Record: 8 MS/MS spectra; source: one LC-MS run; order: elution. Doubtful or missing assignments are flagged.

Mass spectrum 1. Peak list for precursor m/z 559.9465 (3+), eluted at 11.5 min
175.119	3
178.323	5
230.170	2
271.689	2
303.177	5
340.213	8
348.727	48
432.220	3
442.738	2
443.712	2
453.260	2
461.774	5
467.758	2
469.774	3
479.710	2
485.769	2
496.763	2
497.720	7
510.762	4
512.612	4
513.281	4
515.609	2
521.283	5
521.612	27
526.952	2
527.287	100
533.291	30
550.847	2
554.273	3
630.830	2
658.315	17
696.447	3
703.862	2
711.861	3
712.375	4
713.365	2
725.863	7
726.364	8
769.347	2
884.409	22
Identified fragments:
mz,ion
175.12,y1
230.17,whole tag
271.69,b2++
303.18,y3
348.73,b4-H3PO4++
432.22,y4
461.77,b6-H3PO4++
510.76,b6++
527.29,prec-H3PO4+++
554.27,prec-NH3+++
658.32,y6
696.45,b4-H3PO4
769.35,y7-H2O
884.41,y8
Putative IDs:
1. [+229.1629]-RRAT[+79.9663]PEPEEAGR [high, 99%]
Elemental formula: C63[13C]4H114N22[15N]O25P | Cleavages seen: 6 of 11 | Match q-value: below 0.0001

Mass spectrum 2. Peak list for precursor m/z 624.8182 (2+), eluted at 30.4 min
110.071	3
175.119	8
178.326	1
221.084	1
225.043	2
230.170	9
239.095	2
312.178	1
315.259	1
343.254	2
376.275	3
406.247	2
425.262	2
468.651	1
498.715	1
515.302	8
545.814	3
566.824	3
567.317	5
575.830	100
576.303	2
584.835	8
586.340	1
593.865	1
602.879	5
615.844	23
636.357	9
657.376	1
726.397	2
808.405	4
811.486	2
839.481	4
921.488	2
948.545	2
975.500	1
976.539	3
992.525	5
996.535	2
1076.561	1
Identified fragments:
mz,ion
110.07,H immonium
175.12,y1
230.17,whole tag
312.18,y2
315.26,a1
343.25,b1
425.26,y3
515.30,b3
575.83,prec-H3PO4++
586.34,b4
636.36,y6-H3PO4
657.38,b5
726.40,b6-H3PO4
808.41,y8-H3PO4
839.48,b7-H3PO4
976.54,b8-H3PO4
Putative IDs:
1. [+229.1629]-LGDAAS[+79.9663]LHR [high, 99%]
Elemental formula: C47[13C]4H87N15[15N]O18P | Cleavages seen: 7 of 8 | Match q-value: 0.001

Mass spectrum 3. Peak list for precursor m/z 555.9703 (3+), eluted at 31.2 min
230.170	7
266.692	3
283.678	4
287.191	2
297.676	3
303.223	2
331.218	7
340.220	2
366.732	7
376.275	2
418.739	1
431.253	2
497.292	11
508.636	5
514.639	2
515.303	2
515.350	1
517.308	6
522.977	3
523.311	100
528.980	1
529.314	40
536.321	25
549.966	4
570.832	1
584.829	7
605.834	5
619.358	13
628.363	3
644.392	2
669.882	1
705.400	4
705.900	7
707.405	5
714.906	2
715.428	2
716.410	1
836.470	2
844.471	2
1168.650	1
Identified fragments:
mz,ion
230.17,whole tag
266.69,y2++
303.22,a1
331.22,b1
366.73,y4++
376.28,y1
431.25,y5++
497.29,b3-H3PO4
515.35,y2-NH3
523.31,prec-H3PO4+++
536.32,y7++
549.97,prec-H2O+++
570.83,y8-H3PO4++
619.36,y9-H3PO4++
644.39,y3-NH3
715.43,y4-NH3
836.47,b6-H3PO4
844.47,y5-NH3
Putative IDs:
1. [+229.1629]-TPS[+79.9663]PIEAERK[+229.1629] [high, 99%]
Elemental formula: C64[13C]8H123N16[15N]2O24P | Cleavages seen: 6 of 9 | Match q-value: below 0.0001

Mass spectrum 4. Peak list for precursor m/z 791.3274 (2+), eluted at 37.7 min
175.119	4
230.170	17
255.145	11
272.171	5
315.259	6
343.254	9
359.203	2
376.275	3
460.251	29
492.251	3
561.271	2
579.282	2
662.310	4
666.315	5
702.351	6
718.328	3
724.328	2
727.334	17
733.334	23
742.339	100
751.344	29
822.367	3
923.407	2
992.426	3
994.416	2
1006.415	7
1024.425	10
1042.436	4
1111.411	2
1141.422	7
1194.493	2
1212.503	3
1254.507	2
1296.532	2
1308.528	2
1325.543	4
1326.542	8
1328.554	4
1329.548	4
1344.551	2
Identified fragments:
mz,ion
175.12,y1
230.17,whole tag
255.15,y2-NH3
272.17,y2
315.26,a1
343.25,b1
359.20,y3
460.25,y4
492.25,b2
561.27,b3-H2O
579.28,b3
662.31,y6
666.32,b4
742.34,prec-H3PO4++
822.37,b6-H3PO4
992.43,y10-H3PO4
1024.43,b8-H3PO4
1141.42,y11-H3PO4
1212.50,b10-H3PO4
Putative IDs:
1. [+229.1629]-LC[+45.9877]SSSS[+79.9663]SDTSPR [low, 45%]
2. [+229.1629]-LC[+45.9877]SSS[+79.9663]SSDTSPR [low, 45%]
3. [+229.1629]-LC[+45.9877]S[+79.9663]SSSSDTSPR [very low, 5%]
The doubt is over which residue is modified.

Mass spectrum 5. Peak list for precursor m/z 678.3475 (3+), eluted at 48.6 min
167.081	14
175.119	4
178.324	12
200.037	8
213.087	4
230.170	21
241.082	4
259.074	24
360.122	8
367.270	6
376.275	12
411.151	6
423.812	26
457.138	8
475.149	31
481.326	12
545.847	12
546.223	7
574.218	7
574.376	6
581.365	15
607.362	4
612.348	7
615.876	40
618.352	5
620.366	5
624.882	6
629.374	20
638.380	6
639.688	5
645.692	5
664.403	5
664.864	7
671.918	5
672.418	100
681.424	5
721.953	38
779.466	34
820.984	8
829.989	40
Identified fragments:
mz,ion
213.09,b2-CH4SO
230.17,whole tag
259.07,b2-H2O
360.12,b3-H2O
367.27,y2++
376.28,y1
423.81,y3++
475.15,b4-H2O
481.33,y4++
545.85,y5++
574.22,b5-H2O
581.37,y6++
615.88,y7-H3PO4++
645.69,prec-H3PO4+++
664.86,y7++
672.42,y8-H3PO4++
721.95,y9-H3PO4++
779.47,y10-H3PO4++
829.99,y11-H3PO4++
Putative IDs:
1. [+42.0106]-SM[+15.9949]TDVLS[+79.9663]AEDIK[+229.1629]K[+229.1629] [high, 98%]
Elemental formula: C78[13C]8H148N17[15N]2O32PS | Cleavages seen: 7 of 12

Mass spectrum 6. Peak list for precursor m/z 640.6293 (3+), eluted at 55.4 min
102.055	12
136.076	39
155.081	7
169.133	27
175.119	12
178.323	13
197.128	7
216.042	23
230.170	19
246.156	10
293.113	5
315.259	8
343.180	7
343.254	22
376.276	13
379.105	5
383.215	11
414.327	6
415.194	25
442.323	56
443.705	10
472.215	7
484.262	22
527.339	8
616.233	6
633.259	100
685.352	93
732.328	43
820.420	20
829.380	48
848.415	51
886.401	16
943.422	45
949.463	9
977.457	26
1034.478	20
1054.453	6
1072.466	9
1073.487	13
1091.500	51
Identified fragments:
mz,ion
102.06,E immonium
136.08,Y immonium
155.08,internal GP
169.13,internal PV-CO
175.12,y1
197.13,internal PV
216.04,Y(ph) immonium
230.17,whole tag
246.16,y2
293.11,internal YE
315.26,a1
343.25,b1
383.22,y3
414.33,a2
415.19,y7++
442.32,b2
443.71,y8++
472.22,y9++
484.26,y4
616.23,y5-NH3
633.26,y5
685.35,b3
732.33,y6
820.42,a4
829.38,y7
848.42,b4
886.40,y8
943.42,y9
949.46,a5
977.46,b5
1034.48,b6
1054.45,y10-H2O
1072.47,y10
1073.49,b7-H2O
1091.50,b7
Putative IDs:
1. [+229.1629]-LVY[+79.9663]YEGGPVC[+45.9877]THAR [high, 99%]
Elemental formula: C79[13C]4H128N20[15N]O25PS2 | Cleavages seen: 13 of 13 | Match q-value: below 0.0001

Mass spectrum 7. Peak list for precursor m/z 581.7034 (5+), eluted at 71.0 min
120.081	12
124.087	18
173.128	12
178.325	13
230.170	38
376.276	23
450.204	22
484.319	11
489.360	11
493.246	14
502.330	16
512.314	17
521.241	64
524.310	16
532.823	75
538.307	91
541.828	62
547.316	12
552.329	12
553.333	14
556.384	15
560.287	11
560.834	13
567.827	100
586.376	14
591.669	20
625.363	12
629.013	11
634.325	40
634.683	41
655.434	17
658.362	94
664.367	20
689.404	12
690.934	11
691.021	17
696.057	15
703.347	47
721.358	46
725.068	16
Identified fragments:
mz,ion
230.17,whole tag
376.28,y1
450.20,b2
489.36,y2
493.25,a3
521.24,b3
556.38,y6-H3PO4++
634.33,b4
655.43,y4-H3PO4
690.93,y9-H3PO4++
691.02,y14+++
703.35,b5-H2O
721.36,b5
Putative IDs:
1. [+229.1629]-AC[+45.9877]ALSIAESC[+45.9877]RPGDK[+229.1629]VPS[+79.9663]IK[+229.1629] [high, 99%]
Elemental formula: C112[13C]12H214N28[15N]3O37PS4 | Cleavages seen: 7 of 19

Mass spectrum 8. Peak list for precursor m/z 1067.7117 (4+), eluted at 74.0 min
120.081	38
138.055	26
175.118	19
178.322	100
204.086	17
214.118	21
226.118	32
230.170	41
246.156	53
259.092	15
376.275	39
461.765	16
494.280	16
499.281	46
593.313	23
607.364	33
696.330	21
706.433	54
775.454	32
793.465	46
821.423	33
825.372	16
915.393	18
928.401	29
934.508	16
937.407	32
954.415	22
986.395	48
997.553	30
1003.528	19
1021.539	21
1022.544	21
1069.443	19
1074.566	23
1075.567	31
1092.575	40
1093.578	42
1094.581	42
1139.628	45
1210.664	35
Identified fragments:
mz,ion
120.08,F immonium
175.12,y1
214.12,internal AAA
230.17,whole tag
246.16,y2
259.09,internal EE
494.28,b2
607.36,b3
696.33,y6
706.43,b4
775.45,b5-H2O
793.47,b5
825.37,y7
954.42,y8
986.40,y17-H3PO4++
997.55,b7
1069.44,y9
1139.63,b9
1210.66,b10
Putative IDs:
1. [+229.1629]-YTLVSFGAAAGTGTEEEDGIPPTS[+79.9663]ES[+79.9663]ELDEETFSDAR [low, 40%]
2. [+229.1629]-YTLVSFGAAAGTGTEEEDGIPPT[+79.9663]SES[+79.9663]ELDEETFSDAR [very low, 20%]
3. [+229.1629]-YTLVSFGAAAGTGTEEEDGIPPT[+79.9663]S[+79.9663]ESELDEETFSDAR [very low, 15%]
The doubt is over which residue is modified.

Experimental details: Species: Mus musculus. Recorded for this sample: strain: C57BL/6J; material: quadriceps muscle; extract: TiO2 phosphopeptide enrichment (acetyl-lysine flow-through); sex: female; mixed groups: young, aged, aged + Corylin, pooled reference. The digestion used trypsin. Instrument for these spectra: Orbitrap Fusion Lumos.